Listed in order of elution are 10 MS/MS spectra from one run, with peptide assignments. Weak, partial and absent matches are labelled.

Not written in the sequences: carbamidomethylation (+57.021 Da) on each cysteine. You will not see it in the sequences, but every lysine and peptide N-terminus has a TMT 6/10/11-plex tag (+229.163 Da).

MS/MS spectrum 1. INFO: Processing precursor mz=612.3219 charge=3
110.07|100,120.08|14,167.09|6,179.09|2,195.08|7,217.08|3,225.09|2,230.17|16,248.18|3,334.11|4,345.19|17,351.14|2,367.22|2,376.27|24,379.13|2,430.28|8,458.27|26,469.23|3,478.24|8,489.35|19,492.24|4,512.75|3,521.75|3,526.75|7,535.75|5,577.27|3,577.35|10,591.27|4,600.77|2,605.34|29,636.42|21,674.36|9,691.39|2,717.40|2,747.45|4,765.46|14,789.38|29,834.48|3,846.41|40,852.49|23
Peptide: DLFS(-h2o)DGHSEFLK (more likely than not); or DLFSD(-h2o)GHSEFLK (less likely)
The fragments leave the site open.
Source protein: Protein disulfide-isomerase A3 (Pdia3, P27773)
Fragment annotation under the best match:
y1: 376.27
y2: 489.35
y3: 636.42
y4: 765.46
y5: 852.49
b1: 345.19
b2: 458.27
b3: 605.34
b4: 674.36
b5: 789.38
b6: 846.41
b7++: 492.24
b8++: 535.75
y4-H2O: 747.45
y5-H2O: 834.48
b8-H2O++: 526.75
b9-H2O++: 591.27
a2: 430.28
a3: 577.35
int(GH-CO): 167.09
int(GH): 195.08
int(SE): 217.08
int(HS): 225.09
int(S(-h2o)DGH): 379.13
H immonium: 110.07
F immonium: 120.08
cleaved tag: 230.17

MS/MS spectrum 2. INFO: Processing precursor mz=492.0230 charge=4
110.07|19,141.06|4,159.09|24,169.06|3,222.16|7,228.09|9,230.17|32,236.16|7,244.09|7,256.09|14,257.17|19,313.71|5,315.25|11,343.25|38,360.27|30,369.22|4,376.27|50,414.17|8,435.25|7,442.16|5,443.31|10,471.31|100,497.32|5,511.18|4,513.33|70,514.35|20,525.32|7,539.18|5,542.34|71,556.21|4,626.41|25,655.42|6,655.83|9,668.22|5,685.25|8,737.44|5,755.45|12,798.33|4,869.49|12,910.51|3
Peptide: LQALDT(-h2o)GWNELHK (about even); or LQALD(-h2o)TGWNELHK (less likely)
The fragments leave the site open.
Source protein: Spectrin beta chain, non-erythrocytic 1 (Sptbn1, Q62261)
Fragment annotation under the best match:
y1: 376.27
y2: 513.33
y2++: 257.17
y3: 626.41
y3++: 313.71
y4: 755.45
y5: 869.49
y5++: 435.25
y9++: 655.83
b1: 343.25
b2: 471.31
b3: 542.34
b4: 655.42
b7: 910.51
y4-H2O: 737.44
y4-H2O++: 369.22
b3-NH3: 525.32
a1: 315.25
a2: 443.31
a3: 514.35
int(T(-h2o)G): 141.06
int(NE): 244.09
int(DT(-h2o)G): 256.09
int(DT(-h2o)GW): 442.16
H immonium: 110.07
W immonium: 159.09
cleaved tag: 230.17

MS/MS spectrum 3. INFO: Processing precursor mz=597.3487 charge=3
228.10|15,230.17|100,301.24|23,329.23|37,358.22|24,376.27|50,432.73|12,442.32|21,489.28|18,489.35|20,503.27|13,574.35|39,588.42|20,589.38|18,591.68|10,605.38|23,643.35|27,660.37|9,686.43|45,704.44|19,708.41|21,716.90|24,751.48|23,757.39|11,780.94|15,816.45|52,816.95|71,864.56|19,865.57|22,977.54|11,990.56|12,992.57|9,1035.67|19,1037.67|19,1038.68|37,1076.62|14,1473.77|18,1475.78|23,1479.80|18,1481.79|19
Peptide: unknown

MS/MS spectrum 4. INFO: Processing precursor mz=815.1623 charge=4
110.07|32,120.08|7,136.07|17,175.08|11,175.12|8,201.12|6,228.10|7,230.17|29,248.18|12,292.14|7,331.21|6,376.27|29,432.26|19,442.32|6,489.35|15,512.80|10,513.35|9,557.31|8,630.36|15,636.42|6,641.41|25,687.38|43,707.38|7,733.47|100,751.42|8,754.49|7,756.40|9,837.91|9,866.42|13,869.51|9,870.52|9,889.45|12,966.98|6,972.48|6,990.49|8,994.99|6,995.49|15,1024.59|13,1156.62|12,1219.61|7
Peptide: TTPTGW(ox)TLDQCIQTGVDNPGHPFIK (about even)
Fragment annotation:
y1: 376.27
y2: 489.35
y3: 636.42
y4: 733.47
y5: 870.52
y7: 1024.59
y7++: 512.80
b1: 331.21
b2: 432.26
b4: 630.36
b5: 687.38
b6: 889.45
b7: 990.49
b7-H2O: 972.48
int(PGH): 292.14
H immonium: 110.07
F immonium: 120.08
cleaved tag: 230.17

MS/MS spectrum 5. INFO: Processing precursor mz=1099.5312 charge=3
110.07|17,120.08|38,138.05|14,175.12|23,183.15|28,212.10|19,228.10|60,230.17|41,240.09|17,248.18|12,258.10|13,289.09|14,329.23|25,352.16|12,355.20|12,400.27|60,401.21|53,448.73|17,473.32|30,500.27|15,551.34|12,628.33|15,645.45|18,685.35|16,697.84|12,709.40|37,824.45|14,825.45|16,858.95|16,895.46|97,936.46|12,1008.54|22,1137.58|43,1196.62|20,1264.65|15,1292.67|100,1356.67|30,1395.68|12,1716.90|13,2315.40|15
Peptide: VAPPN(deam)ADLEQEFQDGVPNASVIM(ox)QVPER (highly likely)
Cleavages seen: 11 of 27
Source protein: Mitochondrial fission factor (Mff, Q6PCP5)
Fragment annotation:
y1: 175.12
y3: 401.21
y4: 500.27
y5: 628.33
y12: 1356.67
b1: 329.23
b2: 400.27
b5: 709.40
b7: 895.46
b8: 1008.54
b9: 1137.58
y7-CH4SO: 824.45
y12-CH4SO: 1292.67
int(PN): 212.10
int(EQ-H2O): 240.09
int(EQ): 258.10
F immonium: 120.08
cleaved tag: 230.17

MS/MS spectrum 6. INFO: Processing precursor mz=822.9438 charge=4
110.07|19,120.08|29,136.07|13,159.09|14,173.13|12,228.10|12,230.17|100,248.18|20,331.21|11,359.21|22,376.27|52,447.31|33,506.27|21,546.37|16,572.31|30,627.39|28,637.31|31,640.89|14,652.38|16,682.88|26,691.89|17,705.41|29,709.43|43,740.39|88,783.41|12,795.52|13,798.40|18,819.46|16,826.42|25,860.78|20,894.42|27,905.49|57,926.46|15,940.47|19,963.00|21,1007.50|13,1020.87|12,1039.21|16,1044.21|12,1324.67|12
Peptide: EFMWALKN(deam)GDLDEVKDYVAK (almost certain)
Cleavages seen: 14 of 19
Source protein: Myotrophin (Mtpn, P62774)
Fragment annotation:
y1: 376.27
y2: 447.31
y3: 546.37
y4: 709.43
y7++: 640.89
y8++: 705.41
y10++: 819.46
y12++: 905.49
y13++: 963.00
b1: 359.21
b2: 506.27
b3: 637.31
b5: 894.42
b6: 1007.50
b7++: 682.88
b8++: 740.39
b10++: 826.42
b12++: 940.47
b16+++: 860.78
a1: 331.21
F immonium: 120.08
Y immonium: 136.07
W immonium: 159.09
cleaved tag: 230.17

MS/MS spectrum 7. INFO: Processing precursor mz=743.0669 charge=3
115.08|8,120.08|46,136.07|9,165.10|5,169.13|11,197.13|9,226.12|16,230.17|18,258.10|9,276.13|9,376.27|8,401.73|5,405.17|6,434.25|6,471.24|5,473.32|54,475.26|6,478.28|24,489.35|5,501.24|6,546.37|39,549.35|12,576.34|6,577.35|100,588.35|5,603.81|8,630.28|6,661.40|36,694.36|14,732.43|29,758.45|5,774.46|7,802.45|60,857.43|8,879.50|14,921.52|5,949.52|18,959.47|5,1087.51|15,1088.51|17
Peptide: TFVPQFQEAAFAN(deam)GKL (almost certain)
Cleavages seen: 9 of 15
Source protein: BRISC and BRCA1-A complex member 2 (Babam2, Q8K3W0)
Fragment annotation:
y2: 489.35
y3: 546.37
y4: 661.40
y5: 732.43
y6: 879.50
b2: 478.28
b3: 577.35
b5: 802.45
b6: 949.52
a3: 549.35
a5: 774.46
a6: 921.52
int(VP-CO): 169.13
int(VP): 197.13
int(PQ): 226.12
int(QE): 258.10
int(QF): 276.13
int(FQE): 405.17
int(PQFQ): 501.24
int(PQFQE): 630.28
F immonium: 120.08
cleaved tag: 230.17

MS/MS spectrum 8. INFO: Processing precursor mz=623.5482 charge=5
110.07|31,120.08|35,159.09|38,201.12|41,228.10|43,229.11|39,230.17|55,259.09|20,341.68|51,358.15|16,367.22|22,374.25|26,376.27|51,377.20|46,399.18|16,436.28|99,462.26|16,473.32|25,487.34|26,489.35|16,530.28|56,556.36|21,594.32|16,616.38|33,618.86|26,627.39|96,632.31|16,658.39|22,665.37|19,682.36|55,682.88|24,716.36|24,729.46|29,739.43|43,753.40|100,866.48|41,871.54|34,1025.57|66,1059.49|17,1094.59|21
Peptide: HLSDAIVEVEEALIQIHDPELRK selected as M+1 (highly likely)
Cleavages seen: 10 of 22
Source protein: Late secretory pathway protein AVL9 homolog (Avl9, Q80U56)
Fragment annotation:
y1: 376.27
y5: 871.54
y5++: 436.28
y8++: 618.86
y9++: 682.88
y10++: 739.43
b1: 367.22
b4: 682.36
b4++: 341.68
b5: 753.40
b5++: 377.20
b6: 866.48
b8: 1094.59
int(LS): 201.12
int(VE): 229.11
int(EE): 259.09
int(EVE): 358.15
H immonium: 110.07
cleaved tag: 230.17

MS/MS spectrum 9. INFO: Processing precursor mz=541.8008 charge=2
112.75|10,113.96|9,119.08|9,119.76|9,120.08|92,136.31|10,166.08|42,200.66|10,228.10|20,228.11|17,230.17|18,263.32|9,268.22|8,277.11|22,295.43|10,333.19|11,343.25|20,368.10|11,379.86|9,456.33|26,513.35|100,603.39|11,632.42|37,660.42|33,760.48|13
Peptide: LLGFQEF (highly likely)
Cleavages seen: 5 of 6
Source protein: Nuclease EXOG, mitochondrial (Exog, Q8C163)
Termini: one end was not made by the enzyme
Fragment annotation:
y1: 166.08
b1: 343.25
b2: 456.33
b3: 513.35
b4: 660.42
y2-H2O: 277.11
a4: 632.42
F immonium: 120.08
cleaved tag: 230.17

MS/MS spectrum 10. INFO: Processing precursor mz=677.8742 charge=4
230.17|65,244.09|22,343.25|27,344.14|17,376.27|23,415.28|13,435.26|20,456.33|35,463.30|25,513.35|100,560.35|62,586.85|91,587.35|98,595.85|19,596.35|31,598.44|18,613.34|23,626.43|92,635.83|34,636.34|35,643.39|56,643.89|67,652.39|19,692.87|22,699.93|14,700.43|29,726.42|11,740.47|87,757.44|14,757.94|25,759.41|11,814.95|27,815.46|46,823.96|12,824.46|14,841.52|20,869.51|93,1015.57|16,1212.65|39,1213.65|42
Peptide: LLGLNELDDLLGKES(ph)PSK (almost certain)
Cleavages seen: 12 of 17
Source protein: Plakophilin-4 (Pkp4, Q68FH0)
Fragment annotation:
y1: 376.27
y2: 463.30
y3: 560.35
y6: 1213.65
y7++: 635.83
b1: 343.25
b2: 456.33
b3: 513.35
b4: 626.43
b5: 740.47
b6: 869.51
b9: 1212.65
y7-H3PO4++: 586.85
y8-H3PO4++: 643.39
y9-H3PO4++: 699.93
y10-H3PO4++: 757.44
y11-H3PO4++: 814.95
a4: 598.44
a6: 841.52
int(NE): 244.09
int(LDD): 344.14
int(GK): 415.28
cleaved tag: 230.17
y7-H3PO4++ M+1: 587.35
y7++ M+1: 636.34
y8-H3PO4++ M+1: 643.89
y10-H3PO4++ M+1: 757.94
y11-H3PO4++ M+1: 815.46

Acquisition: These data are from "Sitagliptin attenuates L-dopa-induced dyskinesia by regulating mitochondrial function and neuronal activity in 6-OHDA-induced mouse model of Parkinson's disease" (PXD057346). Sample organism: Mus musculus. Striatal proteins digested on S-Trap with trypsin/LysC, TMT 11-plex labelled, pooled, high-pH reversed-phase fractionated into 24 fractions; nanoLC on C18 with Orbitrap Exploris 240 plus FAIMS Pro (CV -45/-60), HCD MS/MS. Sample conditions: run type: fraction series; material: striatum; mixed conditions: vehicle + L-dopa and sitagliptin + L-dopa; fraction: fraction 09. Peptides were generated by digestion with trypsin. Spectra were recorded on Orbitrap Exploris 240 using HCD fragmentation.